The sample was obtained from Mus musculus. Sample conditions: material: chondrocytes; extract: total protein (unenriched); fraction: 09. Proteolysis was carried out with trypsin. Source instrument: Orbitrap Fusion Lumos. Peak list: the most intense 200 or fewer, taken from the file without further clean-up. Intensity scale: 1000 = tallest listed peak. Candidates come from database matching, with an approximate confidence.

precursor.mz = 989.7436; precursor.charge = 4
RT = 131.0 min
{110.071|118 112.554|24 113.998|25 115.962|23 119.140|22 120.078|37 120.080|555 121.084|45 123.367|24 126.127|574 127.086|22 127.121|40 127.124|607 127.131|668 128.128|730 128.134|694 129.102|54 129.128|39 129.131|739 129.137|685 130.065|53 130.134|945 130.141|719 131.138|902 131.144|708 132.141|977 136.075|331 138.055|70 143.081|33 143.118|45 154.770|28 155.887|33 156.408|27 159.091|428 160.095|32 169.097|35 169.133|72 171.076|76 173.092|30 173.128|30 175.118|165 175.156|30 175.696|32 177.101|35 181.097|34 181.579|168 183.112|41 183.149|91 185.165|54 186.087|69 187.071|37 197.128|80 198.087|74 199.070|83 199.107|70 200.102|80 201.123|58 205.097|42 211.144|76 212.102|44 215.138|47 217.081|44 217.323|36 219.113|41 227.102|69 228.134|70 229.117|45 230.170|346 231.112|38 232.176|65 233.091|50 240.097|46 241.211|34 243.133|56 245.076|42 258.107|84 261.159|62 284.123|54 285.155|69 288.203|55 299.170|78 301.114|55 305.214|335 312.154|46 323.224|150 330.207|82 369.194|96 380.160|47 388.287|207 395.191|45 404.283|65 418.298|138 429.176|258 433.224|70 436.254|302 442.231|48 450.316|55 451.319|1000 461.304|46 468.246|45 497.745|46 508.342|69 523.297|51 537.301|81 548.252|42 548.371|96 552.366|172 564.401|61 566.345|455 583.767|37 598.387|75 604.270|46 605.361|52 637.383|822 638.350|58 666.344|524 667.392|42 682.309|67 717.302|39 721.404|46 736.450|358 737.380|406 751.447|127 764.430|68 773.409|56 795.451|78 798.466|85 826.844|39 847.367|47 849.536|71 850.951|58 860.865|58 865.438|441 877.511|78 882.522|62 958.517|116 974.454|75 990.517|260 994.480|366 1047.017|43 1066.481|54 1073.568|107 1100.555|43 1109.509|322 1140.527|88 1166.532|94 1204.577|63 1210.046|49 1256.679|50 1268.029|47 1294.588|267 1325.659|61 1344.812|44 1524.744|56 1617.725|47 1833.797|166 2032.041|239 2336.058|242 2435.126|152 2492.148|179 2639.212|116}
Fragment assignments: y1 = 451.32 | y2 = 566.35 | y3 = 637.38 | y4 = 736.45 | y5 = 849.54 | b1 = 436.25 | b2 = 537.30 | b3 = 666.34 | b4 = 737.38 | b5 = 865.44 | b6 = 994.48 | b7 = 1109.51 | b8 = 1166.53 | b9 = 1294.59 | b14 = 1833.80 | b19 = 2336.06 | b20 = 2435.13 | b21 = 2492.15 | b22 = 2639.21 | a3 = 638.35 | internal FG-CO = 177.10 | internal GQ = 186.09 | internal AD = 187.07 | internal AQ = 200.10 | internal FG = 205.10 | internal ED-CO = 217.08 | internal AF = 219.11 | internal QE-H2O = 240.10 | internal ED = 245.08 | internal QE = 258.11 | internal FL = 261.16 | internal IGQ = 299.17 | internal DGQ = 301.11 | F immonium = 120.08 | Y immonium = 136.08 | intact tag = 305.21 | reporter ion = 126.13 | reporter ion = 127.12 | reporter ion = 127.12 | reporter ion = 127.13 | reporter ion = 128.13 | reporter ion = 128.13 | reporter ion = 129.13 | reporter ion = 129.13 | reporter ion = 129.14 | reporter ion = 130.13 | reporter ion = 130.14 | reporter ion = 131.14 | reporter ion = 131.14 | reporter ion = 132.14 | F immonium isotope = 121.08
Putative peptide: [+304.2071]-MTEAQEDGQSTSELIGQFGVGFYSAFLVADK[+304.2071] + a sodium ion in place of a proton (+21.982 Da) (site open) - 90%
Protein: Endoplasmin (Hsp90b1, P08113)